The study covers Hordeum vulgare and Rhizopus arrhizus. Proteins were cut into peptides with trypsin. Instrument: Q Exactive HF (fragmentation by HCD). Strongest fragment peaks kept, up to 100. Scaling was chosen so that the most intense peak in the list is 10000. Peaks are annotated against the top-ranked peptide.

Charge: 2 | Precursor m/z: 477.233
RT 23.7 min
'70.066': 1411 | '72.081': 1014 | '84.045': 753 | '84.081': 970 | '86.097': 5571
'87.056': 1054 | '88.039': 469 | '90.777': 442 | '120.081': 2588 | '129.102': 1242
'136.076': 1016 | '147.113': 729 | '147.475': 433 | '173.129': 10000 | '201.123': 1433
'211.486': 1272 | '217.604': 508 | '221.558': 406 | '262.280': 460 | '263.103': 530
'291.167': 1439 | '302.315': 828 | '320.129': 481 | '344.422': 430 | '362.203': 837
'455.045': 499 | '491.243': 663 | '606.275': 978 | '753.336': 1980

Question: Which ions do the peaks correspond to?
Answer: 147.113 -> y1 +K, 291.167 -> y3 +GS, 362.203 -> y4 +A, 491.243 -> y5 +E, 606.275 -> y6 +D, 753.336 -> y7 +F, 201.123 -> b2 +SL, 129.102 -> y1-H2O, 173.129 -> a2, 263.103 -> internal-FD, 84.045 -> immonium E-H2O, 84.081 -> immonium K-NH3, 86.097 -> immonium L/I, 88.039 -> immonium D, 120.081 -> immonium F

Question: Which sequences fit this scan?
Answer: SLFDEAGSK, 99%

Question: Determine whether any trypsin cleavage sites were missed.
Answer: There are none.

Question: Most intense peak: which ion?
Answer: The ion a2 accounts for m/z 173.129: the first 2 residues (SL), charge 1+, minus CO.

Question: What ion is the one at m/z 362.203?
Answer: The ion observed at m/z 362.203 is y4. It represents the last 4 residues (AGSK), charge 1+.